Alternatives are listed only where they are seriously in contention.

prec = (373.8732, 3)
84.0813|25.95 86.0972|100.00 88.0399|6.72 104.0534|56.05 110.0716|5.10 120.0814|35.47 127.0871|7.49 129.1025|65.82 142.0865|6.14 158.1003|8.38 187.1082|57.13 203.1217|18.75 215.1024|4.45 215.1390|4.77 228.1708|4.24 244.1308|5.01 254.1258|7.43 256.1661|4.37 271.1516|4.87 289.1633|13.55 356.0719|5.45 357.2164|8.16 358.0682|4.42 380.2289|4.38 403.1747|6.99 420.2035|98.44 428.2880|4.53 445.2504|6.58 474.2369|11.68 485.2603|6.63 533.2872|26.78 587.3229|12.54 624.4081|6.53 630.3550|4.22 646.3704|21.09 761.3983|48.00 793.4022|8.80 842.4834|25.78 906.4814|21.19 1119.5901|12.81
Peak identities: [(420.20, "y3"), (533.29, "y4"), (646.37, "y5"), (761.40, "y6"), (445.25, "y7(2+)"), (474.24, "b4"), (587.32, "b5"), (403.17, "y3-NH3"), (203.12, "a2"), (228.17, "int. VK"), (244.13, "int. KD"), (271.15, "int. NR"), (357.22, "int. KDL"), (84.08, "immonium K-NH3"), (86.10, "immonium L/I"), (88.04, "immonium D"), (104.05, "immonium M")]
Putative peptide: MVKDLINRM
Confidence in the match: 0.99
Elemental formula: C47H86N14O13S2 | Cleavages seen: 5 of 8 | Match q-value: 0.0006 | Source protein: Vigilin (HDLBP, Q00341) | Precursor neutral mass: 1118.598 Da | Residues the ladder does not order: M1-V2, N7-M9

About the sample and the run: Sample: Homo sapiens. The sample: extract: MHC class I immunoprecipitated peptides. Take into account that no protease digestion was applied to these peptides. Instrument: orbitrap.